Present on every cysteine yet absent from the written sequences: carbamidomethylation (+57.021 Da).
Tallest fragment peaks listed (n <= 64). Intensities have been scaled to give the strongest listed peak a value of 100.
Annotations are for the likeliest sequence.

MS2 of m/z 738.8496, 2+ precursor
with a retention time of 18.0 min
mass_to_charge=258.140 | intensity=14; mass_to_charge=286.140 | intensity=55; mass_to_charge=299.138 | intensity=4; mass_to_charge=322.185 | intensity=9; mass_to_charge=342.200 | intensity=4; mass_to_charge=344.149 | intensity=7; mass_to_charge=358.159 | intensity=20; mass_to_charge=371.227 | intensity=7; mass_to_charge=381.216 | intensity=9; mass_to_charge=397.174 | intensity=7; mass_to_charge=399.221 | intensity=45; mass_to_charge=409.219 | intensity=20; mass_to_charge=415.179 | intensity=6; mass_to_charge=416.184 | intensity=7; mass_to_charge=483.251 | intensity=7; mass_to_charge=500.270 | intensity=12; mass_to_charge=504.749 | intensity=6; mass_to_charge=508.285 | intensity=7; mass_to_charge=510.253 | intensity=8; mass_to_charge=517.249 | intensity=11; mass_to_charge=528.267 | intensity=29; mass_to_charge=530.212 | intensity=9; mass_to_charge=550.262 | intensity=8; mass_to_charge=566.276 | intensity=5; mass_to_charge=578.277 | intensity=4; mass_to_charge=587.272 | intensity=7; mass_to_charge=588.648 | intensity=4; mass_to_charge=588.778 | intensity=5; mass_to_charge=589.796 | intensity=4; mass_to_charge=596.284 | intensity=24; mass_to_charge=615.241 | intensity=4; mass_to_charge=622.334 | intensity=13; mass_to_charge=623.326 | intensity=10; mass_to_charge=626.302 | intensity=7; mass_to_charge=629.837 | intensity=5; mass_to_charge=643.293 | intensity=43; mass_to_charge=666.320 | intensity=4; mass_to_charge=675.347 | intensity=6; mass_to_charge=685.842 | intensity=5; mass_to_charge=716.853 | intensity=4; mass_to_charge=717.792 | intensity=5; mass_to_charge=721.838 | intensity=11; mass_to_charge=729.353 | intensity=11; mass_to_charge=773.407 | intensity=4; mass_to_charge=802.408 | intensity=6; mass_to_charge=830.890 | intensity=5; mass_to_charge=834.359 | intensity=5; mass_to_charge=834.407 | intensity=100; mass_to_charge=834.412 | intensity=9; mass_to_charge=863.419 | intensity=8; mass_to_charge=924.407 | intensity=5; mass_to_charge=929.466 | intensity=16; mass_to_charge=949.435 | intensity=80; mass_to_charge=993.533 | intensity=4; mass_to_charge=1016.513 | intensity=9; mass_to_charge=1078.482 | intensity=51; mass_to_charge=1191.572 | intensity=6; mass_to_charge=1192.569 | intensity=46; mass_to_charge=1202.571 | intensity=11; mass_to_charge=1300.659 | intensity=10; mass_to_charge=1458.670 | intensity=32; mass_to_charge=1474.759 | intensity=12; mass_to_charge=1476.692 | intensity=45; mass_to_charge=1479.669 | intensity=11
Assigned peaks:
322.185 y2
409.219 y3
508.285 y4
622.334 y5
834.412 y7
949.435 y8
1078.482 y9
1191.572 y10
596.284 y10++
286.140 b3
399.221 b4
528.267 b5
643.293 b6
587.272 y10-H2O++
381.216 b4-H2O
510.253 b5-H2O
258.140 a3
371.227 a4
500.270 a5
1476.692 precursor
358.159 internal-LED
Assignment: DGLLEDPDNVSFR
Reliability: very high, 99%
Other possibilities: none found
Molecular formula: C63H97N17O24
Intensity explained: 53%
Bonds covered: 8 of 12
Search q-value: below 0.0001
Source protein: Protein SSH4 (SSH4, P32343)
Position in protein: 348-360
Measured neutral mass: 1475.685 Da
Order not fixed by the main ion series: D1-L3, P7-D8, F12-R13

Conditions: Organism: Saccharomyces cerevisiae. Experimental condition: strain: BY4741; material: isolated vacuoles; genotype: vps35 deletion; time: stationary phase. For digestion, trypsin was used. Tandem mass spectra were obtained on timsTOF Pro.